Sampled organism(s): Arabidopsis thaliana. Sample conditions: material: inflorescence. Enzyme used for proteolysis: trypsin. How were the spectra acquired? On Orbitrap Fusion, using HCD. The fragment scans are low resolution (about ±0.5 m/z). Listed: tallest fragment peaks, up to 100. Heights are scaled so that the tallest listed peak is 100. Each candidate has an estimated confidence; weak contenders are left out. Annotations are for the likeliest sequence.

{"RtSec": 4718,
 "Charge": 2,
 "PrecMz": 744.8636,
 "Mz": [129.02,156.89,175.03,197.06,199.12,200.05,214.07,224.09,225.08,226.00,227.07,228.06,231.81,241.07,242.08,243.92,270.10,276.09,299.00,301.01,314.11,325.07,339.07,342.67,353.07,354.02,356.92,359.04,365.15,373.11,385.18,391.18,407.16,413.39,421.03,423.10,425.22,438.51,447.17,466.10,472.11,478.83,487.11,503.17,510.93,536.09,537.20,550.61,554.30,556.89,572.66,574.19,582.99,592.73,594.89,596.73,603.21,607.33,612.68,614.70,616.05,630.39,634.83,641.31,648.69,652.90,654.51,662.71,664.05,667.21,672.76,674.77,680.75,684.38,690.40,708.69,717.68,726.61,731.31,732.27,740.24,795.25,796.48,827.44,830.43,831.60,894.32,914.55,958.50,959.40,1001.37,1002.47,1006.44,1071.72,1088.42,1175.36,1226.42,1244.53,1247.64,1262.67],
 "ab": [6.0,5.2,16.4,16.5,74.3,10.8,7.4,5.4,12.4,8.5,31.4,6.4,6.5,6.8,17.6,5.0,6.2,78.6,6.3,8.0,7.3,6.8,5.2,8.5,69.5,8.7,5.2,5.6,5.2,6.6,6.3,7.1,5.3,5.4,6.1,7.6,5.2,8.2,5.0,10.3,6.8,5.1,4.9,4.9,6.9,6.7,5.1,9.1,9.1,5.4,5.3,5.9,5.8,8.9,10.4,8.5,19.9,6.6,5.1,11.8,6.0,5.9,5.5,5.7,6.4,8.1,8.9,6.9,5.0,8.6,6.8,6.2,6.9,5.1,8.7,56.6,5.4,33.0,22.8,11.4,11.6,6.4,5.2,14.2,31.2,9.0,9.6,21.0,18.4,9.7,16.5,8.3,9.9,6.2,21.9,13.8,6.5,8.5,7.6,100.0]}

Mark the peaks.
175.03 [y1], 199.12 [a2], 227.07 [b2], 276.09 [y2], 314.11 [b3], 391.18 [y3], 554.30 [y4], 731.31 [b8-H2O], 732.27 [b8-H2O M+1], 740.24 [y6], 827.44 [y7], 1001.37 [y9], 1002.47 [y9 M+1], 1088.42 [y10], 1175.36 [y11], 1244.53 [y12-H2O], 1262.67 [y12]

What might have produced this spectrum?
#1 LISSSSSSSVYDTR | firm

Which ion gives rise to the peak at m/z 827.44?
The peak at m/z 827.44 comes from y7, that is, the last 7 residues (SSVYDTR), charge 1+.

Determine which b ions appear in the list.
b2 and b3.

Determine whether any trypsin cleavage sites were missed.
Zero missed sites.

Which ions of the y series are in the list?
y1, y2, y3, y4, y6, y7, y9, y10, y11 and y12.